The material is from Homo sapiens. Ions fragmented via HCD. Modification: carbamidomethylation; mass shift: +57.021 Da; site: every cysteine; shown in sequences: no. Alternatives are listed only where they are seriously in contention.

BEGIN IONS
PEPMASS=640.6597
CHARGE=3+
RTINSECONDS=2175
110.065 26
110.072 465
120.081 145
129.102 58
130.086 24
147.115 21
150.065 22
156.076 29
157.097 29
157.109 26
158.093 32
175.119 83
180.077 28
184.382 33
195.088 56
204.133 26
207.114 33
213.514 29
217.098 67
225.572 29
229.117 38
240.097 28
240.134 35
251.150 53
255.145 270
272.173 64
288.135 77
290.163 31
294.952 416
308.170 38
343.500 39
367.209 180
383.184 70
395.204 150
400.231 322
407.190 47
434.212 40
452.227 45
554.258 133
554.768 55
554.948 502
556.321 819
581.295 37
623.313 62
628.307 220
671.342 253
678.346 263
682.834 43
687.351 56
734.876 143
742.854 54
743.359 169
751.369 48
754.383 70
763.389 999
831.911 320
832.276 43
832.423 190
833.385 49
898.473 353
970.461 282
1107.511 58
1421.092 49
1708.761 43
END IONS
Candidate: SGLHGLGREDGGLDGVGAPR
Confidence: 0.99
Formula: C79H130N28O28
Calculated mass: 1918.9609 Da
Intensity explained: 67%
Bonds covered: 10 of 19
Organism: Homo sapiens
Neutral mass: 1918.957 Da
Identified fragments: 110.072 immonium H, 129.102 internal GV-CO, 157.097 internal GV, 157.109 y1-H2O, 158.093 y1-NH3, 175.119 y1, 195.088 internal HG, 229.117 internal LD, 240.134 b3-H2O, 251.150 internal LH, 255.145 y2-NH3, 272.173 y2, 308.170 internal GLH, 367.209 a4, 395.204 b4, 400.231 y4, 434.212 b5-H2O, 452.227 b5, 554.948 y17+++, 556.321 y6, 671.342 y7, 678.346 y14++, 682.834 b14++, 734.876 y15++, 754.383 y16-H2O++, 763.389 y16++, 831.911 y17++, 898.473 y10